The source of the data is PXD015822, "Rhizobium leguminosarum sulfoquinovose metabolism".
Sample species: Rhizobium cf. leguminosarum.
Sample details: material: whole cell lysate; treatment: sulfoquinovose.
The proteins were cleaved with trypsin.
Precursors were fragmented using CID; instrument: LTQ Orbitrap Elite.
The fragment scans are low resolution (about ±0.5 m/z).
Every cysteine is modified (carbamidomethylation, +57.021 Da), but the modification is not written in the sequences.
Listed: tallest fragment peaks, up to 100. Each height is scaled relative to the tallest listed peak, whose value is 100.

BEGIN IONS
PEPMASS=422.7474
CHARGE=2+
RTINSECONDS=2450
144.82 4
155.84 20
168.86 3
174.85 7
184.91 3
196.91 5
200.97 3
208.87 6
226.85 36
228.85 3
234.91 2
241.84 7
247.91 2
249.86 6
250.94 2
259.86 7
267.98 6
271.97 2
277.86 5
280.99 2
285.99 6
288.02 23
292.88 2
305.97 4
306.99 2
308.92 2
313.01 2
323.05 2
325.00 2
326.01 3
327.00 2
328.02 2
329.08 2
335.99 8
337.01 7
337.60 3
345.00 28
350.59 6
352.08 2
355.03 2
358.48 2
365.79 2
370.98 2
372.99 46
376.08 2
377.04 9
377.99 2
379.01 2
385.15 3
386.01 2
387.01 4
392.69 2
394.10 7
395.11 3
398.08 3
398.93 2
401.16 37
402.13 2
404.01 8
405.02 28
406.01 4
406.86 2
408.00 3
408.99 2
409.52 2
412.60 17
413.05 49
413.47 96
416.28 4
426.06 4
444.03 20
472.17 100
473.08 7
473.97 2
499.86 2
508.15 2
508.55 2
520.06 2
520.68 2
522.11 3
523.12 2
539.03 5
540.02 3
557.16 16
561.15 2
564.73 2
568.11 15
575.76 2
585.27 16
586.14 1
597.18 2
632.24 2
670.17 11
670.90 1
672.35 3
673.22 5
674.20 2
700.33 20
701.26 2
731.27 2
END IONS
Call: GSDIAILR, confident
PTMs: none | Monoisotopic mass: 843.4814 Da | Error: -1.4 ppm | Cleavages seen: 6 of 7 | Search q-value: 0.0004 | Stretches of unproven order: G1-S2
Identified fragments: 144.82 -> b2, 241.84 -> b3-H2O, 259.86 -> b3, 288.02 -> y2, 345.00 -> a4, 372.99 -> b4, 401.16 -> y3, 402.13 -> y3 M+1, 413.47 -> parent-H2O²⁺, 426.06 -> b5-H2O, 444.03 -> b5, 472.17 -> y4, 473.08 -> y4 M+1, 557.16 -> b6, 585.27 -> y5, 586.14 -> y5 M+1, 670.17 -> b7, 700.33 -> y6, 701.26 -> y6 M+1